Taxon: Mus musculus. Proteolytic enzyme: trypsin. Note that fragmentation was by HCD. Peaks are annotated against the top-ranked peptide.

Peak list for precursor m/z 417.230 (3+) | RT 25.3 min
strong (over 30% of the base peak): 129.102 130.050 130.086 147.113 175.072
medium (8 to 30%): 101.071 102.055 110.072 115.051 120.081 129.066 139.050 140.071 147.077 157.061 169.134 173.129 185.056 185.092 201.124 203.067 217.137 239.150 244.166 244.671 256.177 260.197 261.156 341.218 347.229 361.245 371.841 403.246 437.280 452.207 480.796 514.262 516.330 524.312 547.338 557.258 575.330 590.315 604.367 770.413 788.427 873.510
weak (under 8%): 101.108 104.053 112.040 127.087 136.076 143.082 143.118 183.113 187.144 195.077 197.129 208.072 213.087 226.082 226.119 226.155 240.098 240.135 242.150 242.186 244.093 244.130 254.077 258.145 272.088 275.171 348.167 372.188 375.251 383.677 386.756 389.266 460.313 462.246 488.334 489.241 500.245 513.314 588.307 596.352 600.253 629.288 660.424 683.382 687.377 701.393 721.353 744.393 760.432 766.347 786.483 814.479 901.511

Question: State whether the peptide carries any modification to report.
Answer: No modification to report.

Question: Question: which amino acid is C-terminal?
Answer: Residue: lysine (K).

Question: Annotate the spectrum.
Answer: y1 = 147.113, y2 = 260.197, y3 = 361.245, y4 = 460.313, y7^2 = 386.756, y8^2 = 437.280, y9^2 = 480.796, y10^2 = 524.312, b2 = 203.067, y1-H2O = 129.102, y1-NH3 = 130.086, y2-H2O = 242.186, b2-H2O = 185.056, b3-H2O = 272.088, a2 = 175.072, imm. K = 101.108

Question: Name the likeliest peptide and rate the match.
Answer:
  DSSSTGRVVTLK	0.99

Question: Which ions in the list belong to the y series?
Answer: y1, y2, y3, y4, y7, y8, y9 and y10.

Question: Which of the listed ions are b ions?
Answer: b2.

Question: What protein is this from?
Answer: Sickle tail protein (Skt, A2AQ25), residues 738 to 749; the same sequence is also encoded elsewhere (other genes: 1).

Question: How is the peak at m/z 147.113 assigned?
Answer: m/z 147.113 = y1; the last residue (K), charge 1+.